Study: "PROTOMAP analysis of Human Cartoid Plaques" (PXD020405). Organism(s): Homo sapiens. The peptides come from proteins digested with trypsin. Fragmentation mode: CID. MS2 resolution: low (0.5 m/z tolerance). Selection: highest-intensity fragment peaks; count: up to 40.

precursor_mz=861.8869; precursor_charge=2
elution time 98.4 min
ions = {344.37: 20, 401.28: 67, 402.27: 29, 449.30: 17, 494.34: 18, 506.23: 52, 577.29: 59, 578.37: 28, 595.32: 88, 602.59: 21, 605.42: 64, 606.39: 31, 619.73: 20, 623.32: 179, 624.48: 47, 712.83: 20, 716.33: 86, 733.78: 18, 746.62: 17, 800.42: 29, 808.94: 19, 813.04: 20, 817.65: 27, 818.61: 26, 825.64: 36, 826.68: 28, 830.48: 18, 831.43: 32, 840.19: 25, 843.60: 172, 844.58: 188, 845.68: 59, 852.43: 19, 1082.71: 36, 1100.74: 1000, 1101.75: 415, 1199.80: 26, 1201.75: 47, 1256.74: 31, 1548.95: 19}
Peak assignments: 401.28 -> y3 +LLR, 831.43 -> y7, 1100.74 -> y10 +PGD, 1199.80 -> y11 +V, 1256.74 -> y12 +G, 716.33 -> y13^2 +C[Propionamide], 623.32 -> b5, 1082.71 -> y10-H2O, 449.30 -> b3-H2O, 506.23 -> b4-H2O, 605.42 -> b5-H2O, 595.32 -> a5, 606.39 -> b5-H2O 13C, 624.48 -> b5 13C, 1101.75 -> y10 13C
Sequences that fit:
  EYC[Propionamide]GVPGDGDEELLR | 90%
PTMs: propionamide on C3 | Chemical formula: C72H111N19O28S | Calculated mass: 1721.7567 Da | Explained intensity: 69% | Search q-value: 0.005 | Protein match: Protein AMBP (AMBP, P02760) | Position in protein: 335-349 | Stretches of unproven order: E1-Y2, P6-D8, G9-E12, L13-R15